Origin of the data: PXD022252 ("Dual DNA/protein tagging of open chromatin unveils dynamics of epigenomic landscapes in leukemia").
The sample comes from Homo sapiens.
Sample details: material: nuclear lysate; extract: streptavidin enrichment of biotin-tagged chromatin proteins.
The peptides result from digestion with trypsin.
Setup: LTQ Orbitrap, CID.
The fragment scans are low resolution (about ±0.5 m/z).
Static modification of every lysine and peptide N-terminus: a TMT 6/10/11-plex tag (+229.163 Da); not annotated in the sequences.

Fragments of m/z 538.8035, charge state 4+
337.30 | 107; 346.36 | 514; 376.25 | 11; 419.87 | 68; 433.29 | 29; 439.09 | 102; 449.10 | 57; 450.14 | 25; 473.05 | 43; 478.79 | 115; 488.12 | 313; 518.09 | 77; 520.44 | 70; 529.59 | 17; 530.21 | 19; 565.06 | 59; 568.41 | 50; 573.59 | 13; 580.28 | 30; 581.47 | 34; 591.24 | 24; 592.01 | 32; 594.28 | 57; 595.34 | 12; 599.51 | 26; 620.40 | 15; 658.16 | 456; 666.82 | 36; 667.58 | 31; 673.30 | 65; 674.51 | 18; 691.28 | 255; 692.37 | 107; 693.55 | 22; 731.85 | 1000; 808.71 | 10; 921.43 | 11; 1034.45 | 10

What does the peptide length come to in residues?
The peptide is 15 residues long.

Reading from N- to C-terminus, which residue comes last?
Arginine, written R.

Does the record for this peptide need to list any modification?
No.

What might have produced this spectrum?
KLDLEAWFPGSGAFR
Chance of being right: 99%

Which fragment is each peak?
731.85 -> b8 2+; 346.36 -> y7 2+; 658.16 -> b7 2+; 691.28 -> y7; 337.30 -> y7-H2O 2+; 692.37 -> y7 M+1; 419.87 -> y8 2+; 673.30 -> y7-H2O; 565.06 -> b6 2+; 594.28 -> y6; 433.29 -> y4-NH3; 595.34 -> y6 M+1

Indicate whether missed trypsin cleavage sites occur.
It contains 1, located after K1.

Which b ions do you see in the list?
b6, b7 and b8.

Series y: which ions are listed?
y6, y7 and y8.